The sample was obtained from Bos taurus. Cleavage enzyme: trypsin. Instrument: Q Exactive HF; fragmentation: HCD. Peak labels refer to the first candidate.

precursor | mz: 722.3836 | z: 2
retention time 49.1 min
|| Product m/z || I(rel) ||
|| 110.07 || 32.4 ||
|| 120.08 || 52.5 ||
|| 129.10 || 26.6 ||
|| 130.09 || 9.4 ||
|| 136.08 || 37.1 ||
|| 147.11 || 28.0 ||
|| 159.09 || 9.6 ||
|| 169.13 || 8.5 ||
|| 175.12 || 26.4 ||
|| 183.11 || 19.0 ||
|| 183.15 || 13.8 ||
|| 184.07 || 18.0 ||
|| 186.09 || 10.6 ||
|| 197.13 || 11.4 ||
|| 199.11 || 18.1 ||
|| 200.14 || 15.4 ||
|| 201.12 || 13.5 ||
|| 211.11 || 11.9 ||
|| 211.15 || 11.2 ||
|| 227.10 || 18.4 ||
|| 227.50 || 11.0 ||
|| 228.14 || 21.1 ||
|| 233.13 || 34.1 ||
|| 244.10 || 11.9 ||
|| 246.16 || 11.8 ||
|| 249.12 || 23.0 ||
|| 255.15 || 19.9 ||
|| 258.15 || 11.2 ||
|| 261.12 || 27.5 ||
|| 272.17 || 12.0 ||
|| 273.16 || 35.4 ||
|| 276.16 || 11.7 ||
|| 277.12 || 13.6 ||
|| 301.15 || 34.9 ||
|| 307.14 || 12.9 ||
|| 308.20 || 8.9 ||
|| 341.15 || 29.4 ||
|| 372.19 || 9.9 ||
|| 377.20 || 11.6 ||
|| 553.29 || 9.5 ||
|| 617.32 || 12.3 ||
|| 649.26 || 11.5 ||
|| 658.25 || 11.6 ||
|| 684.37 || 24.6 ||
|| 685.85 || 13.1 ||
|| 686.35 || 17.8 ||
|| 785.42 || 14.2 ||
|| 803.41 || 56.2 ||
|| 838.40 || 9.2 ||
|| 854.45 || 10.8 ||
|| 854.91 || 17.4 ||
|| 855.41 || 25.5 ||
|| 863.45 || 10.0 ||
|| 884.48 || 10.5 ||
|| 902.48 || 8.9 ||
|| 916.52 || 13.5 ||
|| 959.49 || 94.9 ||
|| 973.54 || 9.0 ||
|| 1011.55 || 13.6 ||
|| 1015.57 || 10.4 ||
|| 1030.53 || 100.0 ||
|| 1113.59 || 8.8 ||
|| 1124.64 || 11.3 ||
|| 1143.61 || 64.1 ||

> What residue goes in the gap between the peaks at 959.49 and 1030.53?
gap=71.04; residue=alanine (A); residue mass=71.04

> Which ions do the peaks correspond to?
175.12 is y1 | 246.16 is y2 | 617.32 is y5 | 803.41 is y6 | 959.49 is y8 | 1030.53 is y9 | 1143.61 is y10 | 301.15 is b4 | 184.07 is b3-18 | 273.16 is a4 | 159.09 is immonium W

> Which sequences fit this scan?
GSGVIAGVWLEEAR
Confidence: near certain
Other candidates: none close

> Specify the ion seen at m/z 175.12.
m/z 175.12 represents y1, namely the last residue (R), charge 1+.